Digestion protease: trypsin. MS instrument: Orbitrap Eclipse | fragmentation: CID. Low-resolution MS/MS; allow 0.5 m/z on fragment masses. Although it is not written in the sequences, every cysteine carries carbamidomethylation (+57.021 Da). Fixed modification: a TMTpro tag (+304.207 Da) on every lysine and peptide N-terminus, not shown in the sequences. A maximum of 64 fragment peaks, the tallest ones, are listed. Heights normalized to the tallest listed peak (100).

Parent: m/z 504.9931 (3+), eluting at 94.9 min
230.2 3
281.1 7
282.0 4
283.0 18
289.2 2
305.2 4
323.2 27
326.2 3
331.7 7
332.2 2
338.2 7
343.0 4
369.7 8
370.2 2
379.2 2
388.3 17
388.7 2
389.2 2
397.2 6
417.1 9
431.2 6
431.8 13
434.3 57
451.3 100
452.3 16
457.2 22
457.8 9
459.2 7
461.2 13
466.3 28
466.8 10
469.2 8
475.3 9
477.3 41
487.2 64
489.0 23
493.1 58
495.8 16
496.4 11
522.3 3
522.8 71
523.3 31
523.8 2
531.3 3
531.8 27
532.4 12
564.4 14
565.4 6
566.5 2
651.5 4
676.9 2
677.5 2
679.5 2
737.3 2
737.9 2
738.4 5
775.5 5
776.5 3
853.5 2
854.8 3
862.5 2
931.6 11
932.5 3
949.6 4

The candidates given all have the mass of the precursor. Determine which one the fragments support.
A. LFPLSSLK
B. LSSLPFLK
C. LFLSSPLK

Answer: A, LFPLSSLK.

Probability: 0.98
Peaks accounted for: 451.3 [y1 +K]; 564.4 [y2 +L]; 283.0 [y2^2]; 651.5 [y3 +S]; 738.4 [y4 +S]; 369.7 [y4^2]; 775.5 [b4]; 388.3 [b4^2]; 862.5 [b5 +S]; 431.8 [b5^2]; 949.6 [b6 +S]; 531.8 [b7^2 +L]; 434.3 [y1-NH3]; 522.8 [b7-H2O^2]; 475.3 [b6^2 or y6^2]; 931.6 [b6-H2O or y6-NH3]; 452.3 [y1+i]; 776.5 [b4+i]